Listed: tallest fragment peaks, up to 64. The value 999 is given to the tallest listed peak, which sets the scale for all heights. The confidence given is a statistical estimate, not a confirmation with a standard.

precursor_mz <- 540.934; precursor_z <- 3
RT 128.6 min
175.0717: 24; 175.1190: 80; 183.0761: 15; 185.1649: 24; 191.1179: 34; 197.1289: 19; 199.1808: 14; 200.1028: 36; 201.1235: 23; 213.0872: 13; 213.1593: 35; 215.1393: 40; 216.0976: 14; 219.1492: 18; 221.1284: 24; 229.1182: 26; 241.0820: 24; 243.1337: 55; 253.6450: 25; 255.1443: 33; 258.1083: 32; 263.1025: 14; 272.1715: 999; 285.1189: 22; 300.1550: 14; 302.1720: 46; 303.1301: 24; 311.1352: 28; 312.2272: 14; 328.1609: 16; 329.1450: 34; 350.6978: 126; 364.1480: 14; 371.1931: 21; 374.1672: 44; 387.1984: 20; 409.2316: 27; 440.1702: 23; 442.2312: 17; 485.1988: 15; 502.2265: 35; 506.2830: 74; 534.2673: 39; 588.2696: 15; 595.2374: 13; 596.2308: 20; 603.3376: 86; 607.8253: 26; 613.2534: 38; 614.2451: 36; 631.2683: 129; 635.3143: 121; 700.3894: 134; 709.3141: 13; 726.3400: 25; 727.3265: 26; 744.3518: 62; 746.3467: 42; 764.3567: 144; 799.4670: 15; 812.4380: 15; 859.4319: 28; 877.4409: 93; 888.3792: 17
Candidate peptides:
  SSQAQEILETFDPR (confident, 99%)
Elemental formula: C69H109N19O26
Theoretical neutral mass: 1619.7791 Da
Bonds covered: 12 of 13
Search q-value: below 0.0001
Protein: Lon protease (lon, O66605)
Species: Aquifex aeolicus
Order not fixed by the main ion series: none
Labelled peaks:
175.0717: 24 = b2+; 175.1190: 80 = y1+; 183.0761: 15 = ?; 185.1649: 24 = ?; 191.1179: 34 = ?; 197.1289: 19 = ?; 199.1808: 14 = ?; 200.1028: 36 = int. QA; 201.1235: 23 = ?; 213.0872: 13 = int. DP; 213.1593: 35 = ?; 215.1393: 40 = int. EI-CO; 216.0976: 14 = int. SQ; 219.1492: 18 = ?; 221.1284: 24 = ?; 229.1182: 26 = ?; 241.0820: 24 = ?; 243.1337: 55 = int. EI; 253.6450: 25 = ?; 255.1443: 33 = y2-NH3+; 258.1083: 32 = int. QE; 263.1025: 14 = int. FD; 272.1715: 999 = y2+; 285.1189: 22 = b3-H2O+; 300.1550: 14 = ?; 302.1720: 46 = ?; 303.1301: 24 = b3+; 311.1352: 28 = int. AQE-H2O; 312.2272: 14 = ?; 328.1609: 16 = int. QAQ; 329.1450: 34 = int. AQE; 350.6978: 126 = ?; 364.1480: 14 = int. TFD; 371.1931: 21 = int. QEI; 374.1672: 44 = b4+; 387.1984: 20 = y3+; 409.2316: 27 = ?; 440.1702: 23 = ?; 442.2312: 17 = int. AQEI; 485.1988: 15 = b5-NH3+; 502.2265: 35 = b5+; 506.2830: 74 = ?; 534.2673: 39 = y4+; 588.2696: 15 = ?; 595.2374: 13 = ?; 596.2308: 20 = ?; 603.3376: 86 = ?; 607.8253: 26 = ?; 613.2534: 38 = b6-H2O+; 614.2451: 36 = b6-NH3+; 631.2683: 129 = b6+; 635.3143: 121 = y5+; 700.3894: 134 = ?; 709.3141: 13 = ?; 726.3400: 25 = b7-H2O+; 727.3265: 26 = b7-NH3+; 744.3518: 62 = b7+; 746.3467: 42 = y6-H2O+; 764.3567: 144 = y6+; 799.4670: 15 = ?; 812.4380: 15 = ?; 859.4319: 28 = y7-H2O+; 877.4409: 93 = y7+; 888.3792: 17 = ?
Probable co-eluting peptide: VENFEEGTFVLVVPPPPHR (4+, m/z 541.54): b2+ 229.12, y3+ 409.23, y4+ 506.28, y5+ 603.34, y6+ 700.39

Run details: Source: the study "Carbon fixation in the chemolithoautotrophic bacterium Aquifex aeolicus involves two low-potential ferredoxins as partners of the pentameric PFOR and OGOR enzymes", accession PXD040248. Taxon: Aquifex aeolicus. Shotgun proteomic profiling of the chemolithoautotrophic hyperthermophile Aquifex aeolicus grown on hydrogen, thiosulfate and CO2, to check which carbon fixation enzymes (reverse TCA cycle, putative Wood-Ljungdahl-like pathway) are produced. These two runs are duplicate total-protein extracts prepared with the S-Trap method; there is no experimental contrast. Experimental condition: strain: VF5; material: cells; medium: SME mineral medium with thiosulfate under H2/CO2; time: late exponential phase; extract: total protein extract (5% SDS), S-Trap digestion. Digestion enzyme: trypsin. Peptides were fragmented with HCD and the spectra were recorded on Q Exactive.